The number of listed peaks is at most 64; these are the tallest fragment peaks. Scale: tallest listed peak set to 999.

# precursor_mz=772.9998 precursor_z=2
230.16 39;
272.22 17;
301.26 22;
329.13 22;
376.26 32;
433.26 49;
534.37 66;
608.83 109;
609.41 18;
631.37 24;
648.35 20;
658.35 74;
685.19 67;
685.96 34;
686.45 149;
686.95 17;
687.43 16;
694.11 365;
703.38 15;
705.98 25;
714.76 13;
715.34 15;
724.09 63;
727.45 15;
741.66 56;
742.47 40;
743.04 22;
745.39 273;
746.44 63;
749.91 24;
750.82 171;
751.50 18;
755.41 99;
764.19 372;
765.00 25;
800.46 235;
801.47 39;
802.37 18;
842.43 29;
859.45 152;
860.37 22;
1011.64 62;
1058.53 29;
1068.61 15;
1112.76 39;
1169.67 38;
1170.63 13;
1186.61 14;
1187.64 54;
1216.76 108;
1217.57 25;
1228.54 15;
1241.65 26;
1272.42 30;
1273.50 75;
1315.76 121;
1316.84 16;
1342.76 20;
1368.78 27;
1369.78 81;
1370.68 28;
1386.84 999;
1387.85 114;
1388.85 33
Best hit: [TMT6plex]-VK[TMT6plex]NPNTGK[TMT6plex]
Assignment confidence: 99%
Modified residues: a TMT 6/10/11-plex tag on the N-terminus, a TMT 6/10/11-plex tag on K2 and a TMT 6/10/11-plex tag on K8 | Elemental formula: C60[13C]12H124N15[15N]3O18 | Cleavages seen: 7 of 7 | Order taken from the database: none
Peak labels:
* 301.26 = a1
* 329.13 = b1
* 376.26 = y1
* 433.26 = y2
* 534.37 = y3
* 608.83 = y7 2+
* 631.37 = y4-NH3
* 648.35 = y4
* 658.35 = a2
* 686.45 = b2
* 745.39 = y5
* 746.44 = y5 M+1
* 764.19 = parent-H2O 2+
* 800.46 = b3
* 801.47 = b3 M+1
* 842.43 = y6-NH3
* 859.45 = y6
* 860.37 = y6 M+1
* 1011.64 = b5
* 1112.76 = b6
* 1169.67 = b7
* 1170.63 = b7 M+1
* 1216.76 = y7
* 1217.57 = y7 M+1

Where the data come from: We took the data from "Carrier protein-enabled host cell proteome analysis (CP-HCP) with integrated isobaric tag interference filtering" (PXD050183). Species sampled: Escherichia coli. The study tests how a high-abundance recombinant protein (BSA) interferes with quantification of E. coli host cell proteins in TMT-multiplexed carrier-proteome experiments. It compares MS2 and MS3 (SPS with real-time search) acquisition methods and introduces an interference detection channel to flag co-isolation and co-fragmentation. Peptides were generated by digestion with trypsin. Instrument: Orbitrap Fusion, CID. Expect fragment mass errors of up to 0.5 m/z.